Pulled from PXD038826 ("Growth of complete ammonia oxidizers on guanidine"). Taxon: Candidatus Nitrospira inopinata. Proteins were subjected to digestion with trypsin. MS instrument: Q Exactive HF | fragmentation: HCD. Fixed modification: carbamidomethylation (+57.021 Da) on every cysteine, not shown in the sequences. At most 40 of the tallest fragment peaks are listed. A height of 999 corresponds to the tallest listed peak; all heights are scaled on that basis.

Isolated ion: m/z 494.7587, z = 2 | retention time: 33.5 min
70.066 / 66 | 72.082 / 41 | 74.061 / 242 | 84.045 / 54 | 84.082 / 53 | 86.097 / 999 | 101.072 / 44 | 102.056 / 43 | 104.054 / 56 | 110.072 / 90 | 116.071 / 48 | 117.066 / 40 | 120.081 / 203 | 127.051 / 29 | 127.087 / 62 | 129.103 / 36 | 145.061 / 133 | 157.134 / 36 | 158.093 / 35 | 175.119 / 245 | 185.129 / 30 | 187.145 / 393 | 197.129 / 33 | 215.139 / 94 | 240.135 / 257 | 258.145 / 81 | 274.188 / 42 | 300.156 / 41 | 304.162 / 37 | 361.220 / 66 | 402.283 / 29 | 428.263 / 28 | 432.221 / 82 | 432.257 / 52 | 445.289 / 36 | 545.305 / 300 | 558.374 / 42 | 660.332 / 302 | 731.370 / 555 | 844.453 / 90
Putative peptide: (+43.01)-TIADLQER
Confidence: 0.90
Other candidates: n/a
PTMs: carbamylation on the N-terminus; Calculated monoisotopic mass: 987.4985 Da; Precursor mass error: +4.4 ppm; Explained intensity: 71%; Bonds covered: 7 of 7; Protein: Inosine-5'-monophosphate dehydrogenase (guaB, A0A0S4KYN7); Organism: Candidatus Nitrospira; Measured neutral mass: 987.503 Da; Residues the ladder does not order: none
Annotated peaks:
  175.119 y1
  304.162 y2
  432.221 y3
  545.305 y4
  660.332 y5
  731.370 y6
  844.453 y7
  145.061 b1
  258.145 b2
  158.093 y1-NH3
  240.135 b2-H2O
  117.066 a1
  157.134 internal-IA-CO
  185.129 internal-IA
  300.156 internal-IAD
  74.061 immonium T
  84.045 immonium E-H2O
  86.097 immonium L/I
  101.072 immonium Q
  102.056 immonium E